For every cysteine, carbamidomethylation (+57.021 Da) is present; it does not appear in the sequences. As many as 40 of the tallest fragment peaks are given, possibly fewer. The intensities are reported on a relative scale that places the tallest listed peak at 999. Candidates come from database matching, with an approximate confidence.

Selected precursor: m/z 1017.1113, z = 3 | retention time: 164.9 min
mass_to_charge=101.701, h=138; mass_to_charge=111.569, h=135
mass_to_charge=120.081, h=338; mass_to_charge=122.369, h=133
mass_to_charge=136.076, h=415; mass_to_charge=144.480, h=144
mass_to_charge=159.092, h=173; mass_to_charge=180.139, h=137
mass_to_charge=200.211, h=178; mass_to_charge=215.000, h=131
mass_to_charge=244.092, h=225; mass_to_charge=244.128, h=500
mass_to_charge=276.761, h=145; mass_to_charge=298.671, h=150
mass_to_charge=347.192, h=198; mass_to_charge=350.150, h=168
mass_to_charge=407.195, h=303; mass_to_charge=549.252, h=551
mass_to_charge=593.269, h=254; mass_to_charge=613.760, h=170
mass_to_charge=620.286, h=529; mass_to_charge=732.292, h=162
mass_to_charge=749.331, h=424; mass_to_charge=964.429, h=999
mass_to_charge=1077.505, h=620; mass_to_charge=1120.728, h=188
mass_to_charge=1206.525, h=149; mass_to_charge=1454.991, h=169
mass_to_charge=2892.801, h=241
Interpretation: SGVYWSWNNQSGSFENELSQEASDAEK
Estimated confidence: 0.90
Precursor mass error: +3.6 ppm | Protein: NADPH-protochlorophyllide oxidoreductase (PpPOR2, Q75WT5) | Residues: 361-387 | Taxon: Physcomitrium patens | Order not shown by the fragments: S1-V3, S6-N16, S19-Q20, S23-D24, A25-K27
Annotation: y3 347.192, y5 549.252, y6 620.286, y7 749.331, y9 964.429, y10 1077.505, y11 1206.525, b3 244.128, b4 407.195, b5 593.269, y7-NH3 732.292, internal-EN 244.092, internal-YW 350.150, Imm-F 120.081, Imm-Y 136.076, Imm-W 159.092

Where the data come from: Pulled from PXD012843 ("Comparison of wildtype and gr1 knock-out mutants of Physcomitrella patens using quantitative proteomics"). Organism: Physcomitrium patens. Sample details: material: protonema; treatment: low light; mixed genotypes: wild type background (plastid roGFP2 sensor line) and gr1 knockout. Protease used: trypsin. The instrument was Q Exactive, and the fragmentation method was HCD.